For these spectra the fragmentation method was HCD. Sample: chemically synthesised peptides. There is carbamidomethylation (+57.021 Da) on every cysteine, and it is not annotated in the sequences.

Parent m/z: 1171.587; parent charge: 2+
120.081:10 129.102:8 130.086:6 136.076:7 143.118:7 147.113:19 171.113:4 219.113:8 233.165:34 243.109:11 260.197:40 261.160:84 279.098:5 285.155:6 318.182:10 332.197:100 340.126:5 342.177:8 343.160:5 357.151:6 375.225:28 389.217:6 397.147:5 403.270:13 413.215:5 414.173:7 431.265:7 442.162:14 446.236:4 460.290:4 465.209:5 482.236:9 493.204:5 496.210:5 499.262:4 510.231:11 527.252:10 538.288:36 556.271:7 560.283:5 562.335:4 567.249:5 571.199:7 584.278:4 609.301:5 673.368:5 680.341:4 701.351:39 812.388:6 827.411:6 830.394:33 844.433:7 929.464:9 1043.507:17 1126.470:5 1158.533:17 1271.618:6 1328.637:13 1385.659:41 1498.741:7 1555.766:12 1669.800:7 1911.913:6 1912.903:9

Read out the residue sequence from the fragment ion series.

The precursor at m/z 1171.587, charge 2+, has a neutral mass of 2341.159 Da.

We read the y series from the C-terminus, starting from water plus a proton (19.018):
y1 147.113: +128.095 = K
y2 260.197: +113.084 = L/I
y3 375.225: +115.028 = D
y4 538.288: +163.063 = Y
y5 701.351: +163.063 = Y
y6 830.394: +129.043 = E
y7 929.464: +99.070 = V
y8 1043.507: +114.043 = N
y9 1158.533: +115.026 = D
y10 1271.618: +113.085 = L/I
y11 1328.637: +57.019 = G
y12 1385.659: +57.022 = G
y13 1498.741: +113.082 = L/I
y14 1555.766: +57.025 = G
y15 1669.800: +114.034 = N
y? 1911.913: +242.113 = a gap consistent with E + L/I, or N + Q
Final y -> MH+: 430.25 = an open gap

We read the b series from the N-terminus, starting from a proton (1.007):
b2 261.160: +260.153 = a gap consistent with F + L/I
b3 332.197: +71.037 = A
b4 431.265: +99.068 = V
b? 673.368: +242.103 = a gap consistent with N + Q
b? 844.433: +171.065 = a gap consistent with G + N

Reading, N- to C-terminus: <gap 260.153>AV<gap 242.103>NGLGGLDNVEYYDLK (unresolved stretches are given as masses). L is written for L/I.

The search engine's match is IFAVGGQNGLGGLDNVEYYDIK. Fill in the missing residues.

Gap 260.153 -> IF (260.152)
Gap 242.103 -> GGQ (242.102)
Peptide mass: 2341.159 Da (calculated).

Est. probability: 0.99
Assignments: imm F = 120.081, y1-H2O = 129.102, y1-NH3 = 130.086, imm Y = 136.076, internal AV-CO = 143.118, y1 = 147.113, internal AV = 171.113, internal FA = 219.113, a2 = 233.165, internal QN = 243.109, y2 = 260.197, b2 = 261.160, internal YD = 279.098, internal NGL = 285.155, internal FAV = 318.182, b3 = 332.197, internal VGGQ = 342.177, internal LDN = 343.160, internal GGQN = 357.151, y3 = 375.225, a4 = 403.270, internal QNGL = 413.215, b4 = 431.265, internal YYD = 442.162, y4 = 538.288, b7 = 673.368, y5 = 701.351, y6-H2O = 812.388, b9-NH3 = 827.411, y6 = 830.394, b9 = 844.433, y7 = 929.464, y8 = 1043.507, y9 = 1158.533, y10 = 1271.618, y11 = 1328.637, y12 = 1385.659, y13 = 1498.741, y14 = 1555.766, y15 = 1669.800, y18 = 1911.913, y18+i = 1912.903